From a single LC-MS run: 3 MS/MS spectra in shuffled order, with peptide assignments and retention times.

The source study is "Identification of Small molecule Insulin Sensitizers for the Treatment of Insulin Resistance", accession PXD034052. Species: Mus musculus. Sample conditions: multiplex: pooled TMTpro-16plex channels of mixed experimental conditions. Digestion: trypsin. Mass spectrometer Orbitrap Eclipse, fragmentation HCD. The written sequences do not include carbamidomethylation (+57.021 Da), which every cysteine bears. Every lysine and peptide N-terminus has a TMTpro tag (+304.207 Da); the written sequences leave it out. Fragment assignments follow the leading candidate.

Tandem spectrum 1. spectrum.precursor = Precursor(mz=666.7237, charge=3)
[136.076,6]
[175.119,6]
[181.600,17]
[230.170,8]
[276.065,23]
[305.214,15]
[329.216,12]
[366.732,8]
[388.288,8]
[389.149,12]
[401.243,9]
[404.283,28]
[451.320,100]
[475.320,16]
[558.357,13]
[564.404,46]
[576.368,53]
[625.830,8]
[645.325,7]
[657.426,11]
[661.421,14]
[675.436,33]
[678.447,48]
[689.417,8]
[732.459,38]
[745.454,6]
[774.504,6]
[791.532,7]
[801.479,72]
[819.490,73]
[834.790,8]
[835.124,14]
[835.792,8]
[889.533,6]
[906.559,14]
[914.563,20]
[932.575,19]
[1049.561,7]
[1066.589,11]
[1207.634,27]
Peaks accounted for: 451.320 = y1, 564.404 = y2, 678.447 = y3, 791.532 = y4, 906.559 = y5, 1066.589 = y6, 404.283 = b1, 475.320 = b2, 576.368 = b3, 675.436 = b4, 732.459 = b5, 819.490 = b6, 932.575 = b7, 1207.634 = b9, 661.421 = y3-NH3, 774.504 = y4-NH3, 889.533 = y5-NH3, 1049.561 = y6-NH3, 558.357 = b3-H2O, 657.426 = b4-H2O, 801.479 = b6-H2O, 914.563 = b7-H2O, 276.065 = internal-CD, 389.149 = internal-ICD, 305.214 = intact tag
Likeliest peptide: VATVGSICDLNLK (confidence 99%)
Retention time: 52.2 min

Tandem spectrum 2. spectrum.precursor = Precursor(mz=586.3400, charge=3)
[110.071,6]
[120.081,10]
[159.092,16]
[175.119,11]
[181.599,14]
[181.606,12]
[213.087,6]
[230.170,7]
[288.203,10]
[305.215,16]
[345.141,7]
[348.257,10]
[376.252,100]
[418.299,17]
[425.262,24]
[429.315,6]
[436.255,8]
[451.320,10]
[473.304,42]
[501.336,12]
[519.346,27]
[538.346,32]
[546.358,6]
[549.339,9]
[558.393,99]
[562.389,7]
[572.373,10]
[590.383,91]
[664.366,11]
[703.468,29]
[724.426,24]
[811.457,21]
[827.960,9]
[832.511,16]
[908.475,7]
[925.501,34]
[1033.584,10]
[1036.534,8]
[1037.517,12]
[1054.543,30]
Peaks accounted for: 175.119 = y1, 288.203 = y2, 425.262 = y3, 538.346 = y4, 724.426 = y5, 811.457 = y6, 925.501 = y7, 1054.543 = y8, 418.299 = b1, 519.346 = b2, 590.383 = b3, 703.468 = b4, 832.511 = b5, 1033.584 = b7, 908.475 = y7-NH3, 1036.534 = y8-H2O, 1037.517 = y8-NH3, 501.336 = b2-H2O, 572.373 = b3-H2O, 562.389 = a3, 110.071 = imm(H), 159.092 = imm(W), 305.215 = intact tag
Likeliest peptide: LTAIENSWIHLR (confidence 99%)
Retention time: 60.4 min

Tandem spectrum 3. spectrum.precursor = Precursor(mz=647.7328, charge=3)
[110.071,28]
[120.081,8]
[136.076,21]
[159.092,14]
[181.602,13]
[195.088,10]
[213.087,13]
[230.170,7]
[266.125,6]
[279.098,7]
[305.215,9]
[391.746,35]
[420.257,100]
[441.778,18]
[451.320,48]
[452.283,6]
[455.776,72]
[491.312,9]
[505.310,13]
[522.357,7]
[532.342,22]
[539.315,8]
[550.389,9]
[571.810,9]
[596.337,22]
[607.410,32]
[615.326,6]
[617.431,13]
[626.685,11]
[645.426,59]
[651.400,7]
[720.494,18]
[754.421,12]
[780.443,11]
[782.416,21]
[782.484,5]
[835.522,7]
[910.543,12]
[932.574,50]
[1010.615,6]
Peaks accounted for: 451.320 = y1, 550.389 = y2, 607.410 = y3, 720.494 = y4, 835.522 = y5, 932.574 = y6, 532.342 = b3, 645.426 = b4, 782.484 = b5, 391.746 = b5++, 420.257 = b6++, 910.543 = b7, 455.776 = b7++, 505.310 = b8++, 617.431 = a4, 195.088 = internal-HG, 213.087 = internal-PD, 266.125 = internal-HGA, 110.071 = imm(H), 305.215 = intact tag
Likeliest peptide: GLGLHGAVPDIGVK (confidence 99%)
Retention time: 41.5 min